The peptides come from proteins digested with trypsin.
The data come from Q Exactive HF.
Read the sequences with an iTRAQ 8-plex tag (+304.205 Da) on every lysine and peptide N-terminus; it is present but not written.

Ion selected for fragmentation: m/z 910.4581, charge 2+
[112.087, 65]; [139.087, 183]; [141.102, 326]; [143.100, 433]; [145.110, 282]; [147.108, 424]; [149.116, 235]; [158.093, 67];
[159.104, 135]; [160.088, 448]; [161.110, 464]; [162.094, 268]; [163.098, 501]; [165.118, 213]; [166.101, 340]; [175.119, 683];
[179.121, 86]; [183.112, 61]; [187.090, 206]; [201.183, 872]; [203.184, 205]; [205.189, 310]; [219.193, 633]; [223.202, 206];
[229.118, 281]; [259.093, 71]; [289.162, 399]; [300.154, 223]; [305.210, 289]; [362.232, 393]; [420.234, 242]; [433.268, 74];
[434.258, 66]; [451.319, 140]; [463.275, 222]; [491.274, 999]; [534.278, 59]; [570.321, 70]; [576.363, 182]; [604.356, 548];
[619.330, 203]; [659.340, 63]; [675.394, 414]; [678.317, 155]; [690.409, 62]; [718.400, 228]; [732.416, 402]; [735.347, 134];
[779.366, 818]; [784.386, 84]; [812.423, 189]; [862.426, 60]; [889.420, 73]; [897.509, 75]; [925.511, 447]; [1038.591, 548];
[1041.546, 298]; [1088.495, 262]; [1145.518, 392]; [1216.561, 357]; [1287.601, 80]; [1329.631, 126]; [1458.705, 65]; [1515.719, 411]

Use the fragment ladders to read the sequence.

In neutral form, the 2+ precursor at m/z 910.4581 has a mass of 1818.902 Da.

Starting from water plus a proton (19.018), the y series reads from the C-terminus:
y1 175.119: +156.101 = R
y 289.162: +114.043 = maybe N, or G + G
y 678.317: +389.155 = an unresolved gap
y 779.366: +101.049 = T
y 1088.495: +309.129 = an unresolved gap
y 1145.518: +57.023 = G
y 1216.561: +71.043 = A
y 1329.631: +113.070 = L/I
From the last y ion to the whole peptide (MH+): 490.28 = a gap (could be W, or A + D, or E + G, after taking off the terminal +304.21, in either order)

b ladder from the N-terminus, baseline proton = 1.007:
b1 362.232: +361.225 = G with the terminal +304.21
b2 491.274: +129.042 = E
b3 604.356: +113.082 = L/I
b4 675.394: +71.038 = A
b5 732.416: +57.022 = G
b 1041.546: +309.130 = an unresolved gap

Putting the steps together: GELAG[309.130]T[389.155][114.043]R. This is not a full sequence. I and L are not distinguished.

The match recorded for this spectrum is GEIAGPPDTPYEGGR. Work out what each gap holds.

- PPD: calculated 309.132, observed 309.130
- PYE: calculated 389.159, observed 389.155
- GG: calculated 114.043, observed 114.043
The peptide's calculated mass is 1818.905 Da.

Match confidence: 0.99
Fragment ions: 491.274 = b2; 779.366 = y7; 175.119 = y1; 604.356 = b3; 675.394 = b4; 732.416 = b5; 289.162 = y3; 362.232 = b1; 1145.518 = y11; 1216.561 = y12; 1041.546 = b8; 305.210 = cleaved tag; 1088.495 = y10; 463.275 = a2; 576.363 = a3; 678.317 = y6; 1329.631 = y13; 158.093 = y1-NH3; 112.087 = R-NH3 immonium